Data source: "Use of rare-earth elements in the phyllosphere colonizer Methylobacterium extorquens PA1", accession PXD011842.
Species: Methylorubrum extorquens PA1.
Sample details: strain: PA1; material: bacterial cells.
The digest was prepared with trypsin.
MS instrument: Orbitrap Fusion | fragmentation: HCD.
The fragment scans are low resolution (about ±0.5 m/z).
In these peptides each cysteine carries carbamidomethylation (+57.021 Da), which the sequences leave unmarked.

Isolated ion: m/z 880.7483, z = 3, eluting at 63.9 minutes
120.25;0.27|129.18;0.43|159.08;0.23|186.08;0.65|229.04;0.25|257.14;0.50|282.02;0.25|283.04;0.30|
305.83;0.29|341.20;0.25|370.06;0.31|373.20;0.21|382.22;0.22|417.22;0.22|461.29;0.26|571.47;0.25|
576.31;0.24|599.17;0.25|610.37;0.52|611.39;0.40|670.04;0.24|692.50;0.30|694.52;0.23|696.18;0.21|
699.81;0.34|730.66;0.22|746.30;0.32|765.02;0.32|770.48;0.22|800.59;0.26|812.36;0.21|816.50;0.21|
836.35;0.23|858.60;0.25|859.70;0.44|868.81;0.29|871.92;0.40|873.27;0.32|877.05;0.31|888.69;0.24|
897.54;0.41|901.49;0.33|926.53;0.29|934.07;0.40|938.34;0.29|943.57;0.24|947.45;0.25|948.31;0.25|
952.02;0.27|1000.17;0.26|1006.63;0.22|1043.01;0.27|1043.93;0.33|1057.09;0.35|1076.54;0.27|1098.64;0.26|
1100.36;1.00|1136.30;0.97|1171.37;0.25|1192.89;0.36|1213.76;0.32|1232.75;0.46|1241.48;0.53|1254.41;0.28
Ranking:
  ANALADAFDERQDAYTAQIDGGTAR (90%)
Theoretical neutral mass: 2639.2212 Da | Precursor mass error: +0.7 ppm | Share of listed intensity explained: 30% | Backbone bonds with an ion: 11 of 24 | Observed mass: 2639.223 Da
Interpreted peaks: 120.25 immonium F, 186.08 b2, 229.04 a3 or y2-NH3, 257.14 b3, 370.06 b4, 461.29 y5, 576.31 y6, 670.04 y13++, 812.36 y15++, 888.69 y9, 934.07 y17++, 1043.01 y19++, 1100.36 y20++, 1136.30 y21++, 1192.89 y22++